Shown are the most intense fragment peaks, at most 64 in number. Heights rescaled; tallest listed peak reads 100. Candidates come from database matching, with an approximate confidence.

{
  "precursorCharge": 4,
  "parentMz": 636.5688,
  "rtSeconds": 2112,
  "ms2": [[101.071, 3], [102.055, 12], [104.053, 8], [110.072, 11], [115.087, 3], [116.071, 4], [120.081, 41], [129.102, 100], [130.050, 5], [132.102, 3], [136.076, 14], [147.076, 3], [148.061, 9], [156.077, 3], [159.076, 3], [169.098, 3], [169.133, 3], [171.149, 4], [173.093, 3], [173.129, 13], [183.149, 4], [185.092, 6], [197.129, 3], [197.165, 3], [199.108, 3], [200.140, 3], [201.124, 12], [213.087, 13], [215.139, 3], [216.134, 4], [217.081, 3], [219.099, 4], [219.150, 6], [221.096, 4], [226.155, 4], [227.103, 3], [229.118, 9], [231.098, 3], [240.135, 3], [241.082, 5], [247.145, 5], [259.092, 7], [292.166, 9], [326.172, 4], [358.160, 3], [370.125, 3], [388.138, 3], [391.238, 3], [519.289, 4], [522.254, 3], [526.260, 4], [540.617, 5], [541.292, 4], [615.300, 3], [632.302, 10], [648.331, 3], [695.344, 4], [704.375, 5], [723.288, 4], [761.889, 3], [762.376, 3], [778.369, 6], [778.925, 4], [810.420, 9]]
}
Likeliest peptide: KLNYKVEEEFPDLSKHNNHMA (probable)
Mods: none | Precursor mass error: +7.3 ppm | Matched intensity: 27% | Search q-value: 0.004 | From protein: creatine kinase (C7ASM1) | Protein positions: 11-31
Ions assigned: Imm-E = 102.055, Imm-M = 104.053, Imm-H = 110.072, Imm-F = 120.081, Imm-Y = 136.076, y2 = 221.096, internal PDL = 326.172, y3 = 358.160, internal EEE-H2O = 370.125, internal EEE = 388.138, b4 = 519.289, y9^2 = 526.260, y11^2 = 632.302, y6 = 723.288

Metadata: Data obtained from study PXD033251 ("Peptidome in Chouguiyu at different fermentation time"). Species sampled: Siniperca chuatsi. Protease: none. Setup: Q Exactive HF, HCD.